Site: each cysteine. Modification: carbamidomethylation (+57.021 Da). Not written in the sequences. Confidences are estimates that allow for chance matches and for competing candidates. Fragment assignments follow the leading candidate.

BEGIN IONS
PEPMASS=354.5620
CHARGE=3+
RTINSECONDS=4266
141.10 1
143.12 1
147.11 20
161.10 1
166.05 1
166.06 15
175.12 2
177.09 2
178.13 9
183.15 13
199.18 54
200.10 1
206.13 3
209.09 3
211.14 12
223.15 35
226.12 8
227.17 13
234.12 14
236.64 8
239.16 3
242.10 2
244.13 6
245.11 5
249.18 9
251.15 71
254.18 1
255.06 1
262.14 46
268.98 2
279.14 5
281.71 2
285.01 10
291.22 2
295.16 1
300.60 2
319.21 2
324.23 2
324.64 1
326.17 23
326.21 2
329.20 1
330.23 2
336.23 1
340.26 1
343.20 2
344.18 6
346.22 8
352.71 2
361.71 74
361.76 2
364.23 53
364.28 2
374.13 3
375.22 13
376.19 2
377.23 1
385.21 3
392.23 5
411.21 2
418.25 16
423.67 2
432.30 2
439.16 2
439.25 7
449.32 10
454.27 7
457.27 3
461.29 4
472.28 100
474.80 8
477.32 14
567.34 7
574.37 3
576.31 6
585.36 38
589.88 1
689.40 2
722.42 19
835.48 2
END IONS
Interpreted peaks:
| m/z | ion |
|---|---|
| 147.11 | y1 +K |
| 262.14 | y2 +D |
| 375.22 | y3 +L |
| 472.28 | y4 +P |
| 236.64 | y4++ |
| 585.36 | y5 +L |
| 722.42 | y6 +H |
| 361.71 | y6++ |
| 418.25 | y7++ +I |
| 474.80 | y8++ +L |
| 227.17 | b2 +LL |
| 340.26 | b3 +I |
| 477.32 | b4 +H |
| 239.16 | b4++ |
| 244.13 | y2-H2O |
| 245.11 | y2-NH3 |
| 454.27 | y4-H2O |
| 567.34 | y5-H2O |
| 352.71 | y6-H2O++ |
| 199.18 | a2 |
| 449.32 | a4 |
| 183.15 | internal LP-CO |
| 211.14 | internal LP |
| 223.15 | internal IH-CO |
| 251.15 | internal IH |
| 324.23 | internal LPL |
| 326.17 | internal PLD |
| 364.23 | internal LIH |
| 439.25 | internal LPLD |
| 461.29 | internal IHLP |
Interpretation: LLIHLPLDK - 0.99
Modifications: none
Chemical formula: C51H88N12O12
Calculated monoisotopic mass: 1060.6645 Da
Explained intensity: 80%
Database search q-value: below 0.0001
Protein: Protein furry homolog-like (FRYL, O94915)

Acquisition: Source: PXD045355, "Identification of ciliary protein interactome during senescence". Sample origin: Homo sapiens. Conditions of this sample: strain: RPTEC/TERT1; material: renal proximal tubular epithelial cells; genotype: APEX2 only; extract: streptavidin enrichment of biotinylated proteins. Proteins were subjected to digestion with trypsin. Mass spectrometer: Q Exactive.